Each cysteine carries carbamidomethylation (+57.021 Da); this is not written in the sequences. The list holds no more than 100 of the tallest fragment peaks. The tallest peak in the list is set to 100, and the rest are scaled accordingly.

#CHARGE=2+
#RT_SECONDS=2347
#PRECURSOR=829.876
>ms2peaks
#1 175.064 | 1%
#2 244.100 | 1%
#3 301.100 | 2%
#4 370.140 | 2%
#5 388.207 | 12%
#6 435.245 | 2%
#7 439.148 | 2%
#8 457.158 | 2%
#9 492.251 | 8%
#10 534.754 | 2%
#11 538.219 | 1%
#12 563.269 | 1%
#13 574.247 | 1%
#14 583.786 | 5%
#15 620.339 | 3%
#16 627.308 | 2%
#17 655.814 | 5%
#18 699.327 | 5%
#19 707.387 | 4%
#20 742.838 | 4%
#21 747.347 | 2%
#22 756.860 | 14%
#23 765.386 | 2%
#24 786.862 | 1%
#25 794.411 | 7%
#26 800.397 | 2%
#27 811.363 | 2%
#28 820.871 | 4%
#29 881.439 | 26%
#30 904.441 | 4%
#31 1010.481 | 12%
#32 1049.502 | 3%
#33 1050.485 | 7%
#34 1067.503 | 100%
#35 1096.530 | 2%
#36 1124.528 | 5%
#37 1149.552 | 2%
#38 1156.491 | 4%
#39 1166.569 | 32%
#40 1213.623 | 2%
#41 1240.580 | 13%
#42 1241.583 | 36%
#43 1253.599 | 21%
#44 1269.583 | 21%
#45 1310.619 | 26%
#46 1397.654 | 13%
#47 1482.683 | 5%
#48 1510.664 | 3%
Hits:
1) SSSSGSVGESSSKGPRY, probability 99%
Modifications: none
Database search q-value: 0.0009
Measured neutral mass: 1657.737 Da
Order not shown by the fragments: G14-Y17
Fragment ions: y10 (1067.503), y11 (1166.569), y8 (881.439), y13 (1310.619), y12 (1253.599), y14 (1397.654), y9 (1010.481), y4 (492.251), y10-NH3 (1050.485), y7 (794.411), y14^2 (699.327), y11^2 (583.786), y13^2 (655.814), p-H2O^2 (820.871), y15^2 (742.838), y5 (620.339), y10-H2O (1049.502), y11-NH3 (1149.552), y12^2 (627.308), b7-H2O (574.247)

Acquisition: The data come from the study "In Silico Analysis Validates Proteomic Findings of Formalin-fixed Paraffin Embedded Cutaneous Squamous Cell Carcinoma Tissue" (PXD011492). The sample comes from Homo sapiens. Sample conditions: material: skin tissue, formalin-fixed paraffin-embedded, laser-capture microdissected; clinical group: normal skin. The proteins were cleaved with trypsin. Acquired on LTQ Orbitrap.